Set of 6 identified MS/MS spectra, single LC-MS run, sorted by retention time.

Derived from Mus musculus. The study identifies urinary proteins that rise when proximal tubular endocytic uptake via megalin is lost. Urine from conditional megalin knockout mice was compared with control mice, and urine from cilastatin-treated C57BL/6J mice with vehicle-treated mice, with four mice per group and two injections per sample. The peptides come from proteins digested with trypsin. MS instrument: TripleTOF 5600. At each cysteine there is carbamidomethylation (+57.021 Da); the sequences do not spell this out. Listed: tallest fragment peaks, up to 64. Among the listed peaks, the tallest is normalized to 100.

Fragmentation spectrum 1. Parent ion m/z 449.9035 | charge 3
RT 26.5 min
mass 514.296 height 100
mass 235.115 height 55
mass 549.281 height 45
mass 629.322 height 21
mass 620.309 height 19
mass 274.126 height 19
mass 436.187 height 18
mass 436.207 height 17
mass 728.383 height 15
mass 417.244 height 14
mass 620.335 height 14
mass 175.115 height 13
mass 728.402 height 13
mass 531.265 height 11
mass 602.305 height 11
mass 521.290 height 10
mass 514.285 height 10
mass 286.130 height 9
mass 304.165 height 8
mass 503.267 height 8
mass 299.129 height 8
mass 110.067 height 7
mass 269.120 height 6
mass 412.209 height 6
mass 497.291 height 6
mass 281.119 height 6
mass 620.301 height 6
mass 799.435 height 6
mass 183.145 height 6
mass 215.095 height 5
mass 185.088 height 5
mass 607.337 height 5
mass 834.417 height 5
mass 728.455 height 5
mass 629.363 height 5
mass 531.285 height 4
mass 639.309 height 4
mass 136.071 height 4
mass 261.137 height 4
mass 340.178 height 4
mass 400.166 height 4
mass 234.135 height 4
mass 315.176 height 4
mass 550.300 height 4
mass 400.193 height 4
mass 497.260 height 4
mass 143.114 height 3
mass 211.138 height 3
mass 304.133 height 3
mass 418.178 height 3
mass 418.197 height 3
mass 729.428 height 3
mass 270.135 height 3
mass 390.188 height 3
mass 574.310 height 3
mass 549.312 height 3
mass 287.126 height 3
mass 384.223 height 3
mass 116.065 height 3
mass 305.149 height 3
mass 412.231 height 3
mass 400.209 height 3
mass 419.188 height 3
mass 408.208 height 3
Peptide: HPSNIAVDPIER, firm, 99%
Protein: Pro-epidermal growth factor (Egf, P01132)
Species: Mus musculus
Neutral mass: 1346.689 Da
Annotation: 304.165: y2+, 417.244: y3+, 514.296: y4+, 629.322: y5+, 728.402: y6+, 799.435: y7+, 235.115: b2+, 436.187: b4+, 549.281: b5+, 620.309: b6+, 834.417: b8+, 418.178: b4-H2O+, 531.265: b5-H2O+, 602.305: b6-H2O+

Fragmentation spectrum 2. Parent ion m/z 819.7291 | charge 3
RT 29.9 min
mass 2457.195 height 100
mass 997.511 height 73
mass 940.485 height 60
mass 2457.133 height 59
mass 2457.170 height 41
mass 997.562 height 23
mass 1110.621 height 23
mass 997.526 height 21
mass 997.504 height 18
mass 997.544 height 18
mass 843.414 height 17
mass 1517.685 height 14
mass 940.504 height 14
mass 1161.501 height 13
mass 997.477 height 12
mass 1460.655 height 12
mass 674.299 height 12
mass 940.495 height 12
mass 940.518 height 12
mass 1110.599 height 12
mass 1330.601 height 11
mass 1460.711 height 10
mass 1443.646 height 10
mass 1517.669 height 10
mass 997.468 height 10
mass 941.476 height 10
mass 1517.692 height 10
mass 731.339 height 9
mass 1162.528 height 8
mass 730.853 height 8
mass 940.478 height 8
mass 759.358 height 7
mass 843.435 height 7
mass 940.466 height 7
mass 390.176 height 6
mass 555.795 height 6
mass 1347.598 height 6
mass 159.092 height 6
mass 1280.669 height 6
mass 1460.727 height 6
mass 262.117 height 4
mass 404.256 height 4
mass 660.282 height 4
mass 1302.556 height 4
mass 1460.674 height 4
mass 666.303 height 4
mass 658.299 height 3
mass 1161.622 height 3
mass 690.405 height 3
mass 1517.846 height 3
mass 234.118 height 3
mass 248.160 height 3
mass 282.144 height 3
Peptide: NFQNGKDQNDWIGPPNNNGVTK, good, 90%
Neutral mass: 2456.165 Da
Annotation: 248.160: y2+, 404.256: y4+, 843.435: y8+, 940.485: y9+, 997.504: y10+, 1110.599: y11+, 555.795: y11++, 262.117: b2+, 390.176: b3+, 1161.501: b10+, 1347.598: b11+, 674.299: b11++, 1460.655: b12+, 1517.669: b13+, 940.466: y17-NH3++, 1443.646: b12-NH3+, 2457.170: precursor+, 159.092: immonium W

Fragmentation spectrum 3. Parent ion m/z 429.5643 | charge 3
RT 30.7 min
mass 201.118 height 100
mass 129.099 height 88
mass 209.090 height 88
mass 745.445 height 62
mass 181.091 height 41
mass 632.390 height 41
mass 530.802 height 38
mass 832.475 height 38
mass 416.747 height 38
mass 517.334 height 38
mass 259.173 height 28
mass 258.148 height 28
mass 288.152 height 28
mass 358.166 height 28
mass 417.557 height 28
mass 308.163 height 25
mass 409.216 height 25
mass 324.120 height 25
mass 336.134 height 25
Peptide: EPDLSLDIKEK, good, 90%
Protein: Major urinary protein 3 (Mup3, P04939)
Species: Mus musculus
Neutral mass: 1285.671 Da
Annotation: 517.334: y4+, 259.173: y4++, 745.445: y6+, 832.475: y7+, 416.747: y7++, 530.802: y9++, 258.148: y2-H2O+, 209.090: b2-H2O+, 324.120: b3-H2O+

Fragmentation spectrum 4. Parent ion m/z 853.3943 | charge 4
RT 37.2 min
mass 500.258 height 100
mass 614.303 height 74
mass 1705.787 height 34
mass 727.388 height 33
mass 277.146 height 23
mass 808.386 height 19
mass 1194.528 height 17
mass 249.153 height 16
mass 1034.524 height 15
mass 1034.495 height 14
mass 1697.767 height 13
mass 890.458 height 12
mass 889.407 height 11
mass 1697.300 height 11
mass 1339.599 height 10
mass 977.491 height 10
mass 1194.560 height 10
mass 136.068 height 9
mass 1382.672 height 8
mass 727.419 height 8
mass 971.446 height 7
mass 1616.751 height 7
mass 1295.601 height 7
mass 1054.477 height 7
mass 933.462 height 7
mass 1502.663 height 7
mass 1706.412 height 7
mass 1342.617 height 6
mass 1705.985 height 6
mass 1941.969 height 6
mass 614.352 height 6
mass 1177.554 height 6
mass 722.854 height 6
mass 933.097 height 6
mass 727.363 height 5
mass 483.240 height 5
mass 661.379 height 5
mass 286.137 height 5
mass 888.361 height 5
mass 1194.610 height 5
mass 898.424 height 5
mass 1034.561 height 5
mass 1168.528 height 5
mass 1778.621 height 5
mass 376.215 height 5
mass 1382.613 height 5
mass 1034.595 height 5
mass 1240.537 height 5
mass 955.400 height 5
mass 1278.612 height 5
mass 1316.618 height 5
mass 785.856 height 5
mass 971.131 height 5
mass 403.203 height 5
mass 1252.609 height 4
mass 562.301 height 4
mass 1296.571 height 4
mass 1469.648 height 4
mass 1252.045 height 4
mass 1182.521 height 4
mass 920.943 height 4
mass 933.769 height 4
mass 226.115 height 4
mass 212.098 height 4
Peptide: IYVDAVINHMCGAGNPAGTSSTCGSYLNPNNR, good, 90%
Neutral mass: 3409.548 Da
Annotation: 403.203: y3+, 500.258: y4+, 614.303: y5+, 727.388: y6+, 890.458: y7+, 977.491: y8+, 1034.495: y9+, 1194.528: y10+, 1295.601: y11+, 1382.613: y12+, 1469.648: y13+, 785.856: y14++, 1316.618: b11+, 808.386: b15++, 920.943: b18++, 971.446: b19++, 483.240: y4-NH3+, 889.407: y17-H2O++, 1252.045: b25-H2O++

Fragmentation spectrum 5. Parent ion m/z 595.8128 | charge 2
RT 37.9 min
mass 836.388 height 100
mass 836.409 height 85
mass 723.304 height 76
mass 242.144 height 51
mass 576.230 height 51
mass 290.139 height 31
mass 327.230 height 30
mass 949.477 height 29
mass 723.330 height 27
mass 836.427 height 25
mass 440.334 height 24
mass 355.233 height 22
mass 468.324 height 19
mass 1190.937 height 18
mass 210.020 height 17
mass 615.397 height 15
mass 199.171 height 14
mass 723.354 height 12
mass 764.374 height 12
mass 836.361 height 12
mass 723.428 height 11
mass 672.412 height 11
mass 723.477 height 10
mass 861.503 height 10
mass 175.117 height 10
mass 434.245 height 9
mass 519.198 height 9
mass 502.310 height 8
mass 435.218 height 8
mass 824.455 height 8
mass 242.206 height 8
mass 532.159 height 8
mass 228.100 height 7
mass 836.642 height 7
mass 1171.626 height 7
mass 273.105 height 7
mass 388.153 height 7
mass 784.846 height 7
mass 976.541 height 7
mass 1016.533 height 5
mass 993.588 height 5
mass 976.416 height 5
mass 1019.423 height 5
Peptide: AGLILFGNDDR, firm, 99%
Protein: Cytosolic 10-formyltetrahydrofolate dehydrogenase (Aldh1l1, Q8R0Y6)
Species: Mus musculus
Neutral mass: 1189.611 Da
Annotation: 175.117: y1+, 576.230: y5+, 723.304: y6+, 836.388: y7+, 949.477: y8+, 355.233: b4+, 468.324: b5+, 615.397: b6+, 672.412: b7+, 388.153: y3-NH3+

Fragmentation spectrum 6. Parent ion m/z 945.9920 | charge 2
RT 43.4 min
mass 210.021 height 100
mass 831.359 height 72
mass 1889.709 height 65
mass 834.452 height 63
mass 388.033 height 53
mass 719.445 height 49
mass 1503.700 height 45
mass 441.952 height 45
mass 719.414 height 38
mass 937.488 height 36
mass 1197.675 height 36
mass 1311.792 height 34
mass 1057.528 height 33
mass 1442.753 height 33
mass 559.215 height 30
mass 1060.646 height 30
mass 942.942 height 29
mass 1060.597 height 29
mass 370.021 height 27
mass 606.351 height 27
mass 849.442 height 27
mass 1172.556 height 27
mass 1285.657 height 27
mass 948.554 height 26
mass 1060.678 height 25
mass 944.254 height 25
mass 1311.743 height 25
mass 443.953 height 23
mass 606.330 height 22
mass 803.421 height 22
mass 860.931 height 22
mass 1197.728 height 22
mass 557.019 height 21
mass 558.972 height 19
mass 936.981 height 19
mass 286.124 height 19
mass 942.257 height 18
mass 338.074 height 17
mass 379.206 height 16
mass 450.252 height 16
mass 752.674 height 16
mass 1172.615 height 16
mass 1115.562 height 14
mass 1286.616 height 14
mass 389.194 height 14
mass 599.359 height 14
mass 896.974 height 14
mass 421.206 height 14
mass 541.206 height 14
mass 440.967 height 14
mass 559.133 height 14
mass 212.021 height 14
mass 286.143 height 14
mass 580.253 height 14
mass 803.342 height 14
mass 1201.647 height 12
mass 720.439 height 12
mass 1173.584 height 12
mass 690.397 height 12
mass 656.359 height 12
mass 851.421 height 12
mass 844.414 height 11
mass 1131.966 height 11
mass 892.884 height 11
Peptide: VADYMNHLIDIGVAGFR, firm, 99%
Neutral mass: 1889.969 Da
Annotation: 379.206: y3+, 450.252: y4+, 606.330: y6+, 719.414: y7+, 834.452: y8+, 1060.597: y10+, 1197.675: y11+, 1311.743: y12+, 656.359: y12++, 1442.753: y13+, 803.421: y14++, 860.931: y15++, 286.143: b3+, 580.253: b5+, 831.359: b7+, 1057.528: b9+, 1172.556: b10+, 1285.657: b11+, 936.981: precursor-H2O++, 937.488: precursor-NH3++